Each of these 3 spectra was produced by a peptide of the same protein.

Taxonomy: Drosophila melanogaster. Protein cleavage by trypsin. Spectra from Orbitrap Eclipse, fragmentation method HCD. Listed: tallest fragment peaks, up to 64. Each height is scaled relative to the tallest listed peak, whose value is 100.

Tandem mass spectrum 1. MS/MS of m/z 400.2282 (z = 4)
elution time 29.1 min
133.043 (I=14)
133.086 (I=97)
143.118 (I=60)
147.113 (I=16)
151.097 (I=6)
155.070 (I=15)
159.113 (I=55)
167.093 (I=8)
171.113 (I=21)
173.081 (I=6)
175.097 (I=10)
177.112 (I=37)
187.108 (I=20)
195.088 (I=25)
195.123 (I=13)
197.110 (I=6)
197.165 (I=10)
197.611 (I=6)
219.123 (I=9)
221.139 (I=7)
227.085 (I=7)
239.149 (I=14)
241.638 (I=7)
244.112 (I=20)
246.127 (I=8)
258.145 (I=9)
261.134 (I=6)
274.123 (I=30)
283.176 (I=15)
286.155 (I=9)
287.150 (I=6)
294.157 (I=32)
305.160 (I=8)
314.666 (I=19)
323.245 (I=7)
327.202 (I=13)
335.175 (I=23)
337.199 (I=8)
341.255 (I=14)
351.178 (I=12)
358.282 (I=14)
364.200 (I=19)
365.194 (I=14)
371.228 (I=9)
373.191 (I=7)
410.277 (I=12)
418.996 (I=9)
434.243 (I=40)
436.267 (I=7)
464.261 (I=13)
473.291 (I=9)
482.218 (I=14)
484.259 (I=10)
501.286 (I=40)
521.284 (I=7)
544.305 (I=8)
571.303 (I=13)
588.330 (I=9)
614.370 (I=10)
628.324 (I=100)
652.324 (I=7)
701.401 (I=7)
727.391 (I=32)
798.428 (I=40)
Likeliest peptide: KVLC[Carbamidomethyl]LSVAVGHVGMK
Certainty: very high
Next best: none close
Fragment ions: imm. C(cam) = 133.043, y_1 = 147.113, internal SVA = 258.145, y_5(2+) = 286.155, internal VGH = 294.157, y_6(2+) = 314.666, b_3-H2O = 323.245, internal VAVG = 327.202, y_3 = 335.175, b_3 = 341.255, internal GHVG = 351.178, y_7(2+) = 364.200, internal AVGH = 365.194, internal LSVA = 371.228, internal VLC[Carbamidomethyl] = 373.191, y_4 = 434.243, a_4 = 473.291, b_4-NH3 = 484.259, b_4 = 501.286, y_5 = 571.303, b_5 = 614.370, y_6 = 628.324, b_6 = 701.401, y_7 = 727.391, y_8 = 798.428

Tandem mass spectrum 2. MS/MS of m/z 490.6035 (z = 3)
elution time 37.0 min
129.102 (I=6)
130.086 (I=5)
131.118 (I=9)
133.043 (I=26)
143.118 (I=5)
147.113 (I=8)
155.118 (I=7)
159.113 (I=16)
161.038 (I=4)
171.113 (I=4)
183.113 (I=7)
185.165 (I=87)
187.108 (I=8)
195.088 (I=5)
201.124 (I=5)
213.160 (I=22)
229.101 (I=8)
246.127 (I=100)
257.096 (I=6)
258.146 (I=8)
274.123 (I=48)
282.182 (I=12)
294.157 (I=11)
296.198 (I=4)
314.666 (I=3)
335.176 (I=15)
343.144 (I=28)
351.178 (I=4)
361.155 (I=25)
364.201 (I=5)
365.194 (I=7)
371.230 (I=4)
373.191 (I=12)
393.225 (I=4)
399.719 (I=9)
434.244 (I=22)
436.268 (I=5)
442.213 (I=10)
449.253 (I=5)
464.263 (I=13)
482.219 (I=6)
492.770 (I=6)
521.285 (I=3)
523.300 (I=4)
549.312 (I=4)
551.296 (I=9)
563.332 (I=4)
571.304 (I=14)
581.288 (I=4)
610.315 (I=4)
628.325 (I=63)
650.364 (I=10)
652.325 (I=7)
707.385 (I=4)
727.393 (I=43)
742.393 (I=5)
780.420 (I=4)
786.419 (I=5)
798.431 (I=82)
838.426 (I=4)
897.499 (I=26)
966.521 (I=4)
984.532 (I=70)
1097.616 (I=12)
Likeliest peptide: VLC[Carbamidomethyl]LSVAVGHVGMK
Certainty: very high
Next best: none close
Fragment ions: y_1-H2O = 129.102, y_1-NH3 = 130.086, imm. C(cam) = 133.043, internal VA-CO = 143.118, y_1 = 147.113, internal SV-CO = 159.113, internal VA = 171.113, internal LS-H2O = 183.113, a_2 = 185.165, internal SV = 187.108, internal GH = 195.088, internal LS = 201.124, b_2 = 213.160, internal LC[Carbamidomethyl]-CO = 246.127, internal SVA = 258.146, internal LC[Carbamidomethyl] = 274.123, internal VGH = 294.157, y_6(2+) = 314.666, y_3 = 335.176, internal C[Carbamidomethyl]LS-H2O = 343.144, internal GHVG = 351.178, internal C[Carbamidomethyl]LS = 361.155, y_7(2+) = 364.201, internal AVGH = 365.194, internal LSVA = 371.230, b_3 = 373.191, internal VGHV = 393.225, y_8(2+) = 399.719, y_4 = 434.244, y_9(2+) = 449.253, y_10(2+) = 492.770, y_11(2+) = 549.312, y_5 = 571.304, y_6 = 628.325, y_7 = 727.393, y_8 = 798.431, y_9 = 897.499, y_10-H2O = 966.521, y_10 = 984.532, y_11 = 1097.616

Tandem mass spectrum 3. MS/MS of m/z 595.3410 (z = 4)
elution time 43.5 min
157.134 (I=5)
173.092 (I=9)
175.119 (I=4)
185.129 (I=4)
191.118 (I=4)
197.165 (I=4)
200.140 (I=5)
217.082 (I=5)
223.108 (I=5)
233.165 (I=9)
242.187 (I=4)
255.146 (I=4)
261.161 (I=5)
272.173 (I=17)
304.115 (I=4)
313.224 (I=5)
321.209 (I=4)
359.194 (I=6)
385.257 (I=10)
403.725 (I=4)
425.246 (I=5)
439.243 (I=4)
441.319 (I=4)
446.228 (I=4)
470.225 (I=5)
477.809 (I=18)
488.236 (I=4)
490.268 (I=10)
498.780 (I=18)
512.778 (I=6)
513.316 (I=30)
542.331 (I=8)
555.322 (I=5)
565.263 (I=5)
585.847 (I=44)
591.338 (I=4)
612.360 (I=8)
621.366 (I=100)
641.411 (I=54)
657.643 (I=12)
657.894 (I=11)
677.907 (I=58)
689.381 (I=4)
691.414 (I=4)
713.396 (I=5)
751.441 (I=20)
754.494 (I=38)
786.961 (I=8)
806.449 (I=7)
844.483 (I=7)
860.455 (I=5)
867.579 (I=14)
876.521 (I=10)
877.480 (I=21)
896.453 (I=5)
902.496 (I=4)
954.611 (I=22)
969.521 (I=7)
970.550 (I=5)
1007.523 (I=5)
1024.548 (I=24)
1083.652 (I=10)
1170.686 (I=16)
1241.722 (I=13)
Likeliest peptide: KLAKSYDAFLASESLIKQIPR
Certainty: very high
Next best: none close
Fragment ions: internal LA-CO = 157.134, y_1 = 175.119, internal LA = 185.129, internal AK = 200.140, internal SE = 217.082, internal FL-CO = 233.165, b_2 = 242.187, y_2-NH3 = 255.146, internal FL = 261.161, y_2 = 272.173, internal SES = 304.115, b_3 = 313.224, y_5(2+) = 321.209, y_3 = 385.257, b_7(2+) = 403.725, b_8(2+) = 439.243, b_4 = 441.319, y_8(2+) = 477.809, b_9(2+) = 512.778, y_4 = 513.316, y_9(2+) = 542.331, y_10(2+) = 585.847, y_11-H2O(2+) = 612.360, y_11(2+) = 621.366, y_5 = 641.411, y_12(2+) = 677.907, y_18(3+) = 689.381, b_6 = 691.414, y_13(2+) = 751.441, y_6 = 754.494, y_14(2+) = 786.961, b_7 = 806.449, b_8-NH3 = 860.455, y_7 = 867.579, b_8 = 877.480, y_8 = 954.611, y_17(2+) = 969.521, b_9-NH3 = 1007.523, b_9 = 1024.548, y_9 = 1083.652, y_10 = 1170.686, y_11 = 1241.722

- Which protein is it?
  Large ribosomal subunit protein uL1 (RpL10Ab, Q9VTP4).

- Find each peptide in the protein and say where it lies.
  KLAKSYDAFLASESLIKQIPR (102-122), KVLCLSVAVGHVGMK (161-175), VLCLSVAVGHVGMK (162-175).

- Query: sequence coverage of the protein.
  Coverage: 36 of 217 residues, 17%.